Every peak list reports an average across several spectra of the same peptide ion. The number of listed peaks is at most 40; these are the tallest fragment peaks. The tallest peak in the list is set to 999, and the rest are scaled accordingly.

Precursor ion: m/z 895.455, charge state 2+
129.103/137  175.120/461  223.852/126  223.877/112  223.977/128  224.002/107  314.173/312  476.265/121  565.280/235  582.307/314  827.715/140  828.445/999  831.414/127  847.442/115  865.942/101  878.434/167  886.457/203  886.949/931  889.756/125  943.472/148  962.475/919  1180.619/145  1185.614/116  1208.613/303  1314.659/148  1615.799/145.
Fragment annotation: 175.120 is y1, 476.265 is b4, 565.280 is y4-17, 582.307 is y4, 828.445 is y6, 847.442 is b7, 886.457 is precursor-18(2+), 886.949 is precursor-17(2+), 943.472 is y7, 962.475 is b8, 1180.619 is a10, 1185.614 is y9, 1208.613 is b10, 1314.659 is y10, 1615.799 is b13
Top hit: GYVRENKDFVPYFR, fairly high
Molecular formula: C84H120N22O22
Theoretical neutral mass: 1788.8948 Da
Protein: Phosphoenolpyruvate carboxylase (ppc, P00864)
Residues: 670-683
Order taken from the database: G1-R4, N6-K7, F9-V10, P11-F13

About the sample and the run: The sample is from Escherichia coli. Fragmented by HCD.